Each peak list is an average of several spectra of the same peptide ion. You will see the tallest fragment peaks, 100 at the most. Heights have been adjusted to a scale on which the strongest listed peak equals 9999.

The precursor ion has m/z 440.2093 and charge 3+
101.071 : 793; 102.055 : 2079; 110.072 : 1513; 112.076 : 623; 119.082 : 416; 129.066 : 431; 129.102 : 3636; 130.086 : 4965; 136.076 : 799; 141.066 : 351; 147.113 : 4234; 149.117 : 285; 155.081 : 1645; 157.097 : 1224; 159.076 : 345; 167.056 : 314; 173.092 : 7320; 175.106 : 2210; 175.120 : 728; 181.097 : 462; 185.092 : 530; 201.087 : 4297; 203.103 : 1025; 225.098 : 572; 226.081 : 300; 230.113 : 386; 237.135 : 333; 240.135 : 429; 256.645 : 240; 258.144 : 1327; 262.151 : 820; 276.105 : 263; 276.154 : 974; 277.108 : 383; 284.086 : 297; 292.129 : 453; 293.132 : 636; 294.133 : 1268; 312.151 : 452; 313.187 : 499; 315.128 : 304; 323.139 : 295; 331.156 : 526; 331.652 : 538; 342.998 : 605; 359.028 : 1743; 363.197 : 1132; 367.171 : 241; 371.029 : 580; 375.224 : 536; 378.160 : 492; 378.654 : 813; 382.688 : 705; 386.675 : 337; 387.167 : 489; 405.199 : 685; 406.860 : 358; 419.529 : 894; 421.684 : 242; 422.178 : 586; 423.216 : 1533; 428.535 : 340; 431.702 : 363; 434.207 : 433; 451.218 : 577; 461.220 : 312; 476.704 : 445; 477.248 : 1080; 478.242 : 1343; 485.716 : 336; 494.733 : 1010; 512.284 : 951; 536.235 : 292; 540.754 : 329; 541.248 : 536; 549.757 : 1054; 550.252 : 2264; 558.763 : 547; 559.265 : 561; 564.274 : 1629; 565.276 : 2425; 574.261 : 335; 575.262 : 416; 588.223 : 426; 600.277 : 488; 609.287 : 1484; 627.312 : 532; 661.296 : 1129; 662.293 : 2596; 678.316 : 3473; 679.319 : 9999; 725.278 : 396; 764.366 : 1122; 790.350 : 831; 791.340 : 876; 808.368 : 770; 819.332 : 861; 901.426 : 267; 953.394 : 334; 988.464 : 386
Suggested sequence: TTQSHHDHVEK
Chance of being right: 99%
Molecular formula: C54H83N19O20
Bond coverage: 10 of 10
Assigned peaks: Q immonium = 101.071, E immonium = 102.055, H immonium = 110.072, y1-H2O+ = 129.102, y1-NH3+ = 130.086, y1+ = 147.113, a2+ = 175.106, b2-H2O+ = 185.092, b2+ = 203.103, y4++ = 256.645, y2-H2O+ = 258.144, y2+ = 276.154, y3+ = 375.224, y6++ = 382.688, prec-H2O+++ = 434.207, y7++ = 451.218, y8++ = 494.733, y4+ = 512.284, y9-H2O++ = 549.757, y9-NH3++ = 550.252, y9++ = 558.763, y9++ 13C = 559.265, y10-H2O++ = 600.277, y10++ = 609.287, y5+ = 627.312, y6+ = 764.366, y7+ = 901.426, y8+ = 988.464

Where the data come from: Taxonomy: Escherichia coli. Acquired with HCD fragmentation.